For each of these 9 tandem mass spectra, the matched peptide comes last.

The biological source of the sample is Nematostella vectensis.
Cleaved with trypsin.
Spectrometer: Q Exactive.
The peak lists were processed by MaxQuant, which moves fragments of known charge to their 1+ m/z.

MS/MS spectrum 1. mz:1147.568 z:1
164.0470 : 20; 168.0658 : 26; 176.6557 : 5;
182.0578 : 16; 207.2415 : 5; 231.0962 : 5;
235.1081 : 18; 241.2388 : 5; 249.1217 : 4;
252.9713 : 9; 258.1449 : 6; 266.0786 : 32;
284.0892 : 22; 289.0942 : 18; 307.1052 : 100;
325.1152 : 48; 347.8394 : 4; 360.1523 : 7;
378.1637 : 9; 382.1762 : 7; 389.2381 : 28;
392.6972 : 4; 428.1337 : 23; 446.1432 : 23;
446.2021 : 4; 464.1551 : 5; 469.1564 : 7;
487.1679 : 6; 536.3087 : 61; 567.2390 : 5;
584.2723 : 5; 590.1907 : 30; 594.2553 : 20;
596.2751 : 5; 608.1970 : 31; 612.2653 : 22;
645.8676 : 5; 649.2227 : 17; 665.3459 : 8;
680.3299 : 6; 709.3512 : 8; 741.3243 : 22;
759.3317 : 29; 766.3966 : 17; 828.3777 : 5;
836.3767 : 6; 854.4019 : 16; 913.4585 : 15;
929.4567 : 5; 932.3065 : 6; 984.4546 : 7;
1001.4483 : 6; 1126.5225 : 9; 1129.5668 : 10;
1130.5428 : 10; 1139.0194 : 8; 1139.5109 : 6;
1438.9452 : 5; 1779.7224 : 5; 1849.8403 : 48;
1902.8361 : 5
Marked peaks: 389.2381 -> y3, 536.3087 -> y4, 665.3459 -> y5, 766.3966 -> y6, 913.4585 -> y7, 235.1081 -> b2, 382.1762 -> b3, 612.2653 -> b5, 759.3317 -> b6, 1001.4483 -> b8, 258.1449 -> y2-H2O, 594.2553 -> b5-H2O, 741.3243 -> b6-H2O, 854.4019 -> b7-H2O, 584.2723 -> a5, 1129.5668 -> prec-H2O, 1130.5428 -> prec-NH3, 360.1523 -> FTE-H2O internal, 378.1637 -> FTE internal
Call: YAFTEFLEK - 99%

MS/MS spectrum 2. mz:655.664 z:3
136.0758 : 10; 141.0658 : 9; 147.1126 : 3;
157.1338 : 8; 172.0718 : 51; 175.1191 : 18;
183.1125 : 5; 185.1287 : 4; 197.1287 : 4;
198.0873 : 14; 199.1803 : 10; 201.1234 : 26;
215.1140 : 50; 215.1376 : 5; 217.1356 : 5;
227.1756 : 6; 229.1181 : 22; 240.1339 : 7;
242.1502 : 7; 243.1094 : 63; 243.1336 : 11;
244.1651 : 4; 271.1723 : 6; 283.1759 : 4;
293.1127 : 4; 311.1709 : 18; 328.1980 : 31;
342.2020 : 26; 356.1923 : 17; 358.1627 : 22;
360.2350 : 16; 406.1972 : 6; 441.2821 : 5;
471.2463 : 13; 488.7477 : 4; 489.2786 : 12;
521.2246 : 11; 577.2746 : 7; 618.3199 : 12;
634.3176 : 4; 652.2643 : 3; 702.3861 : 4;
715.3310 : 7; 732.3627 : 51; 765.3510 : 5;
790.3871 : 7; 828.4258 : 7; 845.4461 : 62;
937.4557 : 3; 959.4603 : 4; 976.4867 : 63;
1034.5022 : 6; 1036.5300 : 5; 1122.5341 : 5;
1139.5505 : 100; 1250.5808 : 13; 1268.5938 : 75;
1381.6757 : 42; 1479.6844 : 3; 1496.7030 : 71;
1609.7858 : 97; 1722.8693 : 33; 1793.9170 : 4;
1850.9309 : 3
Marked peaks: 175.1191 -> y1, 360.2350 -> y3, 489.2786 -> y4, 618.3199 -> y5, 732.3627 -> y6, 845.4461 -> y7, 976.4867 -> y8, 488.7477 -> y8++, 1139.5505 -> y9, 1268.5938 -> y10, 1381.6757 -> y11, 1496.7030 -> y12, 1609.7858 -> y13, 1722.8693 -> y14, 1793.9170 -> y15, 1850.9309 -> y16, 172.0718 -> b3, 243.1094 -> b4, 356.1923 -> b5, 715.3310 -> y6-NH3, 828.4258 -> y7-NH3, 959.4603 -> y8-NH3, 1122.5341 -> y9-NH3, 1250.5808 -> y10-H2O, 1479.6844 -> y12-NH3, 215.1140 -> a4, 328.1980 -> a5, 157.1338 -> AI-CO internal, 185.1287 -> AI internal, 199.1803 -> IL-CO internal, 201.1234 -> LD-CO internal, 215.1376 -> IE-CO internal, 227.1756 -> IL internal, 229.1181 -> LD internal, 242.1502 -> GAI internal, 243.1336 -> IE internal, 293.1127 -> EY internal, 342.2020 -> ILD internal, 358.1627 -> DIE internal, 406.1972 -> IEY internal, 471.2463 -> LDIE internal, 521.2246 -> DIEY internal, 136.0758 -> immonium Y
Call: GGGAILDIEYMLNEEGKR - 99%

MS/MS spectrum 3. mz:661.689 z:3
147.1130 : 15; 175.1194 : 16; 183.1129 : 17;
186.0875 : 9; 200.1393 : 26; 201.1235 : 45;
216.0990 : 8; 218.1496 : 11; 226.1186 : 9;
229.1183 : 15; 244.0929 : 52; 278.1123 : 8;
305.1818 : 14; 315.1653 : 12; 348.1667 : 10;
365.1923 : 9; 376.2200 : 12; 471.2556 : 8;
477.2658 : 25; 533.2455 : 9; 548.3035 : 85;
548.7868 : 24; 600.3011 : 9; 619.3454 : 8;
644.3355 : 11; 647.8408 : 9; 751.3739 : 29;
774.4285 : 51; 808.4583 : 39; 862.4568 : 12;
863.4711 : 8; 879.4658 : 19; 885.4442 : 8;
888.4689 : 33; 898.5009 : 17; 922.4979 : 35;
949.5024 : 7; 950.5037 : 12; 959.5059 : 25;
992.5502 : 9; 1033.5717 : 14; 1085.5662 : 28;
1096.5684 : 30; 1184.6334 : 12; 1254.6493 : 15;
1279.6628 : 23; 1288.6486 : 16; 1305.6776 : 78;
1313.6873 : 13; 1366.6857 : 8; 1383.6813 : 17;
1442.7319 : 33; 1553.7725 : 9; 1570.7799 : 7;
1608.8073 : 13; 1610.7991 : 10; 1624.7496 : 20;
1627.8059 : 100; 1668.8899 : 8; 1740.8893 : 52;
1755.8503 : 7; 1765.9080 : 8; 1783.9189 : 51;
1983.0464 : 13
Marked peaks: 147.1130 -> y1, 218.1496 -> y2, 305.1818 -> y3, 376.2200 -> y4, 477.2658 -> y5, 548.3035 -> y6, 808.4583 -> y8, 922.4979 -> y9, 1085.5662 -> y10, 1184.6334 -> y11, 1313.6873 -> y12, 1668.8899 -> y15, 1783.9189 -> y16, 200.1393 -> b2, 315.1653 -> b3, 898.5009 -> b8, 1765.9080 -> b16, 201.1235 -> y2-NH3, 183.1129 -> b2-NH3, 1983.0464 -> prec, 471.2556 -> KDIN internal
Call: AKDINKEVYNFLATASAK - 99%

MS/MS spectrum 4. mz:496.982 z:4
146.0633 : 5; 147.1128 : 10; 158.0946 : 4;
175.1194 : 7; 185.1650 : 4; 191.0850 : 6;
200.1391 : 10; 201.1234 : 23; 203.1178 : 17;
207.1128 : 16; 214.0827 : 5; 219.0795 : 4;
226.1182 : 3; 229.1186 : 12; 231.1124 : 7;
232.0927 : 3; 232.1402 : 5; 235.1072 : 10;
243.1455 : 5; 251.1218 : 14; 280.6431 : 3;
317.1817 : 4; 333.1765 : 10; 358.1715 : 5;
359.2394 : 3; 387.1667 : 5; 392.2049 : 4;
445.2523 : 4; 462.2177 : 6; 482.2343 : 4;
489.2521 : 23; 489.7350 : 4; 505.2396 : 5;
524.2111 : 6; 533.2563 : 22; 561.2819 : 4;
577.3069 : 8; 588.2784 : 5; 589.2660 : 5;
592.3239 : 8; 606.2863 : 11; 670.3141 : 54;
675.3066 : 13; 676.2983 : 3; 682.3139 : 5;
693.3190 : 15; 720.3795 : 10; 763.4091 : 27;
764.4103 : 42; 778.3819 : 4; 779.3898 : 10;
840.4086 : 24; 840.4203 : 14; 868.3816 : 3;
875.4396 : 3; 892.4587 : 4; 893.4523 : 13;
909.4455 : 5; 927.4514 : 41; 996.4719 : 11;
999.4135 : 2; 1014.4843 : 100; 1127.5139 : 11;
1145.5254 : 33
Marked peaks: 147.1128 -> y1, 333.1765 -> y3, 462.2177 -> y4, 533.2563 -> y5, 670.3141 -> y6, 392.2049 -> y7++, 840.4203 -> y8, 927.4514 -> y9, 1014.4843 -> y10, 1145.5254 -> y11, 243.1455 -> b2, 358.1715 -> b3, 505.2396 -> b4, 606.2863 -> b5, 693.3190 -> b6, 909.4455 -> y9-H2O, 996.4719 -> y10-H2O, 1127.5139 -> y11-H2O, 226.1182 -> b2-NH3, 588.2784 -> b5-H2O, 589.2660 -> b5-NH3, 675.3066 -> b6-H2O, 676.2983 -> b6-NH3, 191.0850 -> MS-CO internal, 207.1128 -> SF-CO internal, 214.0827 -> SSG-H2O internal, 219.0795 -> MS internal, 232.0927 -> SSG internal, 235.1072 -> SF internal
Call: NKDFTSFMSSGIHAEGEK - 99%

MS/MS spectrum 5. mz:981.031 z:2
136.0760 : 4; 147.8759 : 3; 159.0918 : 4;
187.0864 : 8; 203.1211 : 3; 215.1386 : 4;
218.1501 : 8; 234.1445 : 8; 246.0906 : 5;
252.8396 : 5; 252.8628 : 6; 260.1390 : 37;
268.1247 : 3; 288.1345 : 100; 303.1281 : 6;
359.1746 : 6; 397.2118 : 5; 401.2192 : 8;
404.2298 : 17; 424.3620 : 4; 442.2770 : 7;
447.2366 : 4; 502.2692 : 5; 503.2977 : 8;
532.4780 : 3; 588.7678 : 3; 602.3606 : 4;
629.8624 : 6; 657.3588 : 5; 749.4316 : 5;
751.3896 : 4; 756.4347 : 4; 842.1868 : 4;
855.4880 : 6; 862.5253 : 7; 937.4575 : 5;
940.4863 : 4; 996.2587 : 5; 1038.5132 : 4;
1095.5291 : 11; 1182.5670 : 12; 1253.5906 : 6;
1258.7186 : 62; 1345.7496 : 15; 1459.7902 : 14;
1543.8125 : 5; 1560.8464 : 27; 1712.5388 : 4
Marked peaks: 218.1501 -> y2, 404.2298 -> y3, 503.2977 -> y4, 602.3606 -> y5, 749.4316 -> y6, 862.5253 -> y7, 1258.7186 -> y11, 629.8624 -> y11++, 1345.7496 -> y12, 1459.7902 -> y13, 1560.8464 -> y14, 288.1345 -> b2, 401.2192 -> b3, 502.2692 -> b4, 1543.8125 -> y14-NH3, 260.1390 -> a2, 215.1386 -> IT internal, 303.1281 -> TNS internal, 657.3588 -> PIADIF internal, 159.0918 -> immonium W
Call: TWITNSPIADIFVVWAK - 99%

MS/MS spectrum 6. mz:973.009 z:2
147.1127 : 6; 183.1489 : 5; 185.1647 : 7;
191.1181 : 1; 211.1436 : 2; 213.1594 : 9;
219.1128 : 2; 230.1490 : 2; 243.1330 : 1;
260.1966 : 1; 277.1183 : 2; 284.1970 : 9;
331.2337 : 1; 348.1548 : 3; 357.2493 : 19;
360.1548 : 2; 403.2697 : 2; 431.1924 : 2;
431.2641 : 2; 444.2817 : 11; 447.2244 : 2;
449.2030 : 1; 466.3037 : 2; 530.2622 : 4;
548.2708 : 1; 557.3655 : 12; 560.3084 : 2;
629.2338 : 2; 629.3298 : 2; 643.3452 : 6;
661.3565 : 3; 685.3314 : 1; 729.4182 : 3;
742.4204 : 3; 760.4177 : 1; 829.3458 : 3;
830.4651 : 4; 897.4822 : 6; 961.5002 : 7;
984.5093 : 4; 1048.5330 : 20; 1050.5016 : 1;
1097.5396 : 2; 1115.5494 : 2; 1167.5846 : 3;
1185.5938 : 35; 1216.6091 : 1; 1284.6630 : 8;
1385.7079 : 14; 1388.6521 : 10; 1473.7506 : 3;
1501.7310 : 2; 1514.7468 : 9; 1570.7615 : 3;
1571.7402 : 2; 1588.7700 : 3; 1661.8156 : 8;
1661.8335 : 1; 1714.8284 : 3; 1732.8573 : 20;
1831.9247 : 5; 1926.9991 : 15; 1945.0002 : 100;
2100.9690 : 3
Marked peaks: 147.1127 -> y1, 260.1966 -> y2, 357.2493 -> y3, 444.2817 -> y4, 557.3655 -> y5, 729.4182 -> y7, 830.4651 -> y8, 961.5002 -> y9, 1048.5330 -> y10, 1185.5938 -> y11, 1284.6630 -> y12, 1385.7079 -> y13, 1514.7468 -> y14, 1661.8156 -> y15, 1732.8573 -> y16, 1831.9247 -> y17, 213.1594 -> b2, 284.1970 -> b3, 431.2641 -> b4, 560.3084 -> b5, 661.3565 -> b6, 760.4177 -> b7, 897.4822 -> b8, 984.5093 -> b9, 1115.5494 -> b10, 1216.6091 -> b11, 1388.6521 -> b13, 1501.7310 -> b14, 1588.7700 -> b15, 1167.5846 -> y11-H2O, 1714.8284 -> y16-H2O, 643.3452 -> b6-H2O, 742.4204 -> b7-H2O, 1097.5396 -> b10-H2O, 1570.7615 -> b15-H2O, 185.1647 -> a2, 403.2697 -> a4, 1945.0002 -> prec, 183.1489 -> PI-CO internal, 191.1181 -> AF-CO internal, 211.1436 -> PI internal, 219.1128 -> AF internal, 277.1183 -> FE internal, 348.1548 -> AFE internal, 447.2244 -> VAFE internal, 449.2030 -> AFET internal
Call: IVAFETVHSMTGDISPIK - 99%

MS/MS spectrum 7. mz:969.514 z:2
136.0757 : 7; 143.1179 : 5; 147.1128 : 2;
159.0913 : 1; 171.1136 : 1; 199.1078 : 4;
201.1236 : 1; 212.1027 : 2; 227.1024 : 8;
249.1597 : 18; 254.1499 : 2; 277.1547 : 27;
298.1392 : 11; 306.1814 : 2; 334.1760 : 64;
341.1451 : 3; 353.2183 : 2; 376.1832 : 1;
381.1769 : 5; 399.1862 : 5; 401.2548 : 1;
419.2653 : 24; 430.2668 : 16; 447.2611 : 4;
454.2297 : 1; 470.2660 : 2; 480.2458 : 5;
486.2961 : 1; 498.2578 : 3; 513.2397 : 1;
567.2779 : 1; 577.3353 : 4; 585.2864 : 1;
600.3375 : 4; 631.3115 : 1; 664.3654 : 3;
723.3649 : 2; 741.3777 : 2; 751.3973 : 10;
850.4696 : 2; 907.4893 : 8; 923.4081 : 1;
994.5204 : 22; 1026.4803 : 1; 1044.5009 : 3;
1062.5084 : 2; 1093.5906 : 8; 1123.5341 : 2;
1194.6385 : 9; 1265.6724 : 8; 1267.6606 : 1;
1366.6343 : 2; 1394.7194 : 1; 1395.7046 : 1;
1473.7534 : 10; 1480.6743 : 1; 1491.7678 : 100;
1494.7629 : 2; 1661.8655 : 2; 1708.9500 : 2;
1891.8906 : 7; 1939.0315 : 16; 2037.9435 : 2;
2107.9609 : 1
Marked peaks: 147.1128 -> y1, 430.2668 -> y4, 577.3353 -> y5, 664.3654 -> y6, 751.3973 -> y7, 850.4696 -> y8, 907.4893 -> y9, 994.5204 -> y10, 1093.5906 -> y11, 1194.6385 -> y12, 1265.6724 -> y13, 1394.7194 -> y14, 1491.7678 -> y15, 1661.8655 -> y17, 277.1547 -> b2, 334.1760 -> b3, 447.2611 -> b4, 1473.7534 -> y15-H2O, 249.1597 -> a2, 306.1814 -> a3, 419.2653 -> a4, 143.1179 -> GI-CO internal, 171.1136 -> GI internal, 199.1078 -> PE-CO internal, 201.1236 -> TV internal, 227.1024 -> PE internal, 298.1392 -> PEA internal, 399.1862 -> PEAT internal, 498.2578 -> PEATV internal, 585.2864 -> PEATVS internal, 136.0757 -> immonium Y
Call: LYGIPEATVSGVSSFPSVK - 99%

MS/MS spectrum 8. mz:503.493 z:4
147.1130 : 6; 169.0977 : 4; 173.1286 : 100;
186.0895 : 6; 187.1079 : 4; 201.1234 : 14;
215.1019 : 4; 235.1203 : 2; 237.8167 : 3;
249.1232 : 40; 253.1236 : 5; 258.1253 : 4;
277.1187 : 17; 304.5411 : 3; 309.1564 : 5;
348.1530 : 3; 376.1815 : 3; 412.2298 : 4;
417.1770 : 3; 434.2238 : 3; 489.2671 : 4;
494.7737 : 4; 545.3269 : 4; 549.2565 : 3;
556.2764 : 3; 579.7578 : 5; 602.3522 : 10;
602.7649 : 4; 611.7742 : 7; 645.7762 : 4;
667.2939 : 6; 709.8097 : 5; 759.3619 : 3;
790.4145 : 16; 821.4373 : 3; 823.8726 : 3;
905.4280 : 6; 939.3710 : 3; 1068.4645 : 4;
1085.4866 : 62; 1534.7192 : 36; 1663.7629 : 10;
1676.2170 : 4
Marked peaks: 147.1130 -> y1, 253.1236 -> y6+++, 1085.4866 -> y9, 611.7742 -> y10++, 1534.7192 -> y13, 1663.7629 -> y14, 201.1234 -> b2, 1068.4645 -> y9-NH3, 602.7649 -> y10-H2O++, 667.2939 -> y11-NH3++, 759.3619 -> y13-NH3++, 823.8726 -> y14-NH3++, 173.1286 -> a2, 169.0977 -> PA internal, 235.1203 -> HP internal, 249.1232 -> FE-CO internal, 277.1187 -> FE internal, 348.1530 -> FEA internal
Call: TVFEALQHPAC[Carbamidomethyl]HENMVK - 90%

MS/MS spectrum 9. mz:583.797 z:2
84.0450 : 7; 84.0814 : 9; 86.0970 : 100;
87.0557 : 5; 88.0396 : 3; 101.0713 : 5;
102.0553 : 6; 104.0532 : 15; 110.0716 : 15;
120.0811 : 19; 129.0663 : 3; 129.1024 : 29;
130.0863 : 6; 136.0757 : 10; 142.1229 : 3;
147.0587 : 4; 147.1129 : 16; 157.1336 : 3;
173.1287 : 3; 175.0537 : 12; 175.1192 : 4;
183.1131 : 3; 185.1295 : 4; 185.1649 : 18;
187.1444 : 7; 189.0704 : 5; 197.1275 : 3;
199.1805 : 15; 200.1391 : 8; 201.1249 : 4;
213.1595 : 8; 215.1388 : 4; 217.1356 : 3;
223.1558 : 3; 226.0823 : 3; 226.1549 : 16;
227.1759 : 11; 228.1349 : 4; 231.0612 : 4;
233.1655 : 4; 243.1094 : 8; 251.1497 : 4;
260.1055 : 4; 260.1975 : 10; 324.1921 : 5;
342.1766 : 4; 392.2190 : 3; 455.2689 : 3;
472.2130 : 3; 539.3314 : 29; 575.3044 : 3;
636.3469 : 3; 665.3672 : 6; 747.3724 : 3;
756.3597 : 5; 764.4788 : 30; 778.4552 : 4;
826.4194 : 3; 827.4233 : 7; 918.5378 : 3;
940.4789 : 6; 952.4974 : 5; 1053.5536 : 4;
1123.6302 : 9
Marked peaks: 147.1129 -> y1, 260.1975 -> y2, 665.3672 -> y5, 778.4552 -> y6, 189.0704 -> b2, 260.1055 -> b3, 129.1024 -> y1-H2O, 130.0863 -> y1-NH3, 84.0450 -> immonium E-H2O, 84.0814 -> immonium K-NH3, 86.0970 -> immonium L/I, 87.0557 -> immonium N, 101.0713 -> immonium Q, 102.0553 -> immonium E, 104.0532 -> immonium M, 136.0757 -> immonium Y
Call: MGAEIYQNLK - 99%